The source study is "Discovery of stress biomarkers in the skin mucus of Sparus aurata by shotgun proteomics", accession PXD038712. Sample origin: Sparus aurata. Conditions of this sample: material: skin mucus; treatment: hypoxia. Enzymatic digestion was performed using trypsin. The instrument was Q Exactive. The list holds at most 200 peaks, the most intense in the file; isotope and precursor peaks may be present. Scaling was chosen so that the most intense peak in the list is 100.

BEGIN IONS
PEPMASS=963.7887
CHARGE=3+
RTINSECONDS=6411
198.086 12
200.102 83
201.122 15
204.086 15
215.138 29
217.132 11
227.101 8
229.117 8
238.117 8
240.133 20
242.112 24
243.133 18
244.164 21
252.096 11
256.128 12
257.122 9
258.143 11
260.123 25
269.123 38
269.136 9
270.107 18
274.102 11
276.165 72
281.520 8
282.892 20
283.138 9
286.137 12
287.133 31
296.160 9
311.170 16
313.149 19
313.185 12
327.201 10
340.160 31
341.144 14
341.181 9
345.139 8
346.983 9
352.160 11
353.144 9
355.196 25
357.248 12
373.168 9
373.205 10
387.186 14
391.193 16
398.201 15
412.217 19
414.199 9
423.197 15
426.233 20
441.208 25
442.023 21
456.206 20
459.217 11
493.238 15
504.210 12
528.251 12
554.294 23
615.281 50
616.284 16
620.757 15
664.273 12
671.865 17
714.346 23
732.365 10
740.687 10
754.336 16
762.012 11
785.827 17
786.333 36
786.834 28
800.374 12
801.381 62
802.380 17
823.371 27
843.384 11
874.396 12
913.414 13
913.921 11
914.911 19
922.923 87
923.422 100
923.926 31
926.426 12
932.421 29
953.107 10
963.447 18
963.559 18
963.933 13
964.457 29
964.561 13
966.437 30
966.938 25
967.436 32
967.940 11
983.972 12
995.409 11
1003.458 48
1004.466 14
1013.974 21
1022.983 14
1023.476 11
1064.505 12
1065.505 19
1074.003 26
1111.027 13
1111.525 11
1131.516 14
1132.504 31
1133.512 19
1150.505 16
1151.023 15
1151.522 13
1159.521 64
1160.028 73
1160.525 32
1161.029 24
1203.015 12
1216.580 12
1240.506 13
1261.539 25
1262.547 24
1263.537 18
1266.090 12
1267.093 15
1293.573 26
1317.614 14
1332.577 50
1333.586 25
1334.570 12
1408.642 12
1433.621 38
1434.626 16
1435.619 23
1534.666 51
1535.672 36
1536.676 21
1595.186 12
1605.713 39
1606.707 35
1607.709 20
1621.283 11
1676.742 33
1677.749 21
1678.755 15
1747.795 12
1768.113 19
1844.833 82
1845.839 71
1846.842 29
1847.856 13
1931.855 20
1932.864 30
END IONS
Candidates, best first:
1) AQSATIGDTLSPAAATTAEEAMSVSHDTR [near certain, 99%]
Mods: none
Calculated monoisotopic mass: 2888.3458 Da
Mass error: -0.5 ppm
Intensity explained: 66%
Backbone bonds with an ion: 23 of 28
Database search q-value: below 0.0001
Species: Sparus aurata
Neutral mass: 2888.344 Da
Order taken from the database: A1-Q2, A4-T5, G7-T9, T28-R29
Assignments:
923.422 → y18++ iso1
922.923 → y18++
200.102 → b2
1844.833 → y18
1160.028 → y23++ iso1
276.165 → y2
1845.839 → y18 iso1
1159.521 → y23++
801.381 → y7
1534.666 → y14
1332.577 → y12
615.281 → y5
1003.458 → y9
1605.713 → y15
1433.621 → y13
269.123 → b3-H2O
1535.672 → y14 iso1
1606.707 → y15 iso1
1676.742 → y16
967.436 → y19++ iso2
1160.525 → y23++ iso2
287.133 → b3
1132.504 → y10
923.926 → y18++ iso2
340.160 → b4-H2O
1932.864 → y19 iso1
966.437 → y19++
1846.842 → y18 iso2
932.421 → y8
215.138 → int(TI)
1261.539 → y11
966.938 → y19++ iso1
441.208 → b5-H2O
1333.586 → y12 iso1
260.123 → int(SAT)
1161.029 → y23++ iso3
242.112 → int(SAT-H2O)
1262.547 → y11 iso1
714.346 → y6
1435.619 → y13 iso2
554.294 → b6-H2O
1536.676 → y14 iso2
1677.749 → y16 iso1
1013.974 → y20-H2O++
1931.855 → y19
240.133 → int(PAA)
1607.709 → y15 iso2
412.217 → int(PAAAT)
1133.512 → y10 iso1
270.107 → b3-NH3
802.380 → y7 iso1
391.193 → y3
616.284 → y5 iso1
311.170 → int(PAAA)
1434.626 → y13 iso1
201.122 → int(LS)
1151.023 → y23-NH3++
1678.755 → y16 iso2
387.186 → int(TIGD)
1004.466 → y9 iso1
341.144 → b4-NH3
1022.983 → y20++
1847.856 → y18 iso3
1151.522 → y23-NH3++ iso1
256.128 → int(SPA)
874.396 → y17++
1064.505 → y21-H2O++
528.251 → y4
286.137 → int(IGD)
1747.795 → y17
1023.476 → y20++ iso1
967.940 → y19++ iso3
274.102 → int(GDT)
459.217 → b5
373.205 → int(SATI)
238.117 → int(SPA-H2O)